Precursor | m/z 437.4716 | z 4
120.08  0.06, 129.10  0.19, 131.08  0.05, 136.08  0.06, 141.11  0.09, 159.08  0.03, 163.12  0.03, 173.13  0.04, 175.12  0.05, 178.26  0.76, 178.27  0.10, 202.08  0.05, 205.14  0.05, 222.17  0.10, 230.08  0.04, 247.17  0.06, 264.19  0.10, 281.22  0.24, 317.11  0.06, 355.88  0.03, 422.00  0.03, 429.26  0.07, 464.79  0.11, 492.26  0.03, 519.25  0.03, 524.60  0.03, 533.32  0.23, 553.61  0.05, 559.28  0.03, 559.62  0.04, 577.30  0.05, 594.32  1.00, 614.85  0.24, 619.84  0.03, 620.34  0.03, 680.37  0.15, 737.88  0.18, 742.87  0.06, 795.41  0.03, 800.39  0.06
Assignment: ASNDMYHSRALQVVR - firm, 99%
Calculated monoisotopic mass: 1745.8631 Da
Explained intensity: 27%
Taxon: Homo sapiens
Precursor neutral mass: 1745.857 Da
Peak identities:
120.08  0.06 = unassigned, 129.10  0.19 = unassigned, 131.08  0.05 = a2, 136.08  0.06 = imm Y, 141.11  0.09 = unassigned, 159.08  0.03 = b2, 163.12  0.03 = unassigned, 173.13  0.04 = unassigned, 175.12  0.05 = y1, 178.26  0.76 = unassigned, 178.27  0.10 = unassigned, 202.08  0.05 = unassigned, 205.14  0.05 = unassigned, 222.17  0.10 = unassigned, 230.08  0.04 = unassigned, 247.17  0.06 = unassigned, 264.19  0.10 = unassigned, 281.22  0.24 = unassigned, 317.11  0.06 = internal SND, 355.88  0.03 = y9^3, 422.00  0.03 = unassigned, 429.26  0.07 = unassigned, 464.79  0.11 = y8^2, 492.26  0.03 = y12^3, 519.25  0.03 = unassigned, 524.60  0.03 = unassigned, 533.32  0.23 = y9^2, 553.61  0.05 = unassigned, 559.28  0.03 = y14^3, 559.62  0.04 = y14^3 isotope, 577.30  0.05 = unassigned, 594.32  1.00 = unassigned, 614.85  0.24 = y10^2, 619.84  0.03 = unassigned, 620.34  0.03 = unassigned, 680.37  0.15 = y11^2, 737.88  0.18 = y12^2, 742.87  0.06 = unassigned, 795.41  0.03 = unassigned, 800.39  0.06 = unassigned

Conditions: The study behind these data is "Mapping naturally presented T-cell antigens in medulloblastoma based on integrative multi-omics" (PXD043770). Species: Homo sapiens. Experimental condition: material: brain tumor tissue; clinical group: medulloblastoma; extract: HLA class II immunoprecipitation (Tü39 and L243). No protease digestion was performed before the peptides were measured. Instrument and fragmentation method: Orbitrap Fusion Lumos, HCD.